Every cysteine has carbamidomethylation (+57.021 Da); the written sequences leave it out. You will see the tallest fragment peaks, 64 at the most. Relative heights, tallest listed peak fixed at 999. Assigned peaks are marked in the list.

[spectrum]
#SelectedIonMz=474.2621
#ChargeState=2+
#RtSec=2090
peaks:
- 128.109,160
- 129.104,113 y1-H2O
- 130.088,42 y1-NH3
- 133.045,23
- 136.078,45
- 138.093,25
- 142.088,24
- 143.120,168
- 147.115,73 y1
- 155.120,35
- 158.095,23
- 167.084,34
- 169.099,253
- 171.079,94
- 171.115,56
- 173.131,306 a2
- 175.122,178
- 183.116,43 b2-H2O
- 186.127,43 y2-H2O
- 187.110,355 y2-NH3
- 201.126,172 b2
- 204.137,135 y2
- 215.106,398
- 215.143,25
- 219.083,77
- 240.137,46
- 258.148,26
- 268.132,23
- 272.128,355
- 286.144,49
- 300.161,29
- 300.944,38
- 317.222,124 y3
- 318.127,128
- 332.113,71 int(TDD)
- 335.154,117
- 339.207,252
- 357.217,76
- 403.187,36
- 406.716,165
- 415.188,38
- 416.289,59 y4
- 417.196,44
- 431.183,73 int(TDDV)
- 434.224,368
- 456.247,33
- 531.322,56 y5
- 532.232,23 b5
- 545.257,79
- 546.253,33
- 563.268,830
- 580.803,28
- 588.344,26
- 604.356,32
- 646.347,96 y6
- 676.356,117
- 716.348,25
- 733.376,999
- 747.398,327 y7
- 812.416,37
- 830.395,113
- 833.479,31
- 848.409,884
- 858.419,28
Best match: VTTDDVLGK - secure, 99%
Chemical formula: C40H70N10O16
Monoisotopic mass: 946.4971 Da
Error: +13.2 ppm
Intensity explained: 24%
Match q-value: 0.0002
Source protein: Alkyl hydroperoxide reductase C (ahpC, A0A2R8A3S0)
Location: 24-32
Neutral mass: 946.510 Da
Stretches of unproven order: V1-T2
Apparently also in the isolation window: VDGLEVCR, 2+, precursor 474.24. Ions: 175.12 (y1); 215.11 (b2); 272.13 (b3); 335.15 (y2); 434.22 (y3); 563.27 (y4); 676.36 (y5); 733.38 (y6); 848.41 (y7)

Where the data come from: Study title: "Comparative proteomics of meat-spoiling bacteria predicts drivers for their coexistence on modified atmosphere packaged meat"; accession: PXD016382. Sample details: material: bacterial cells; medium: meat simulation medium; time: exponential growth phase. Protease used: trypsin. Setup: Q Exactive HF-X, HCD.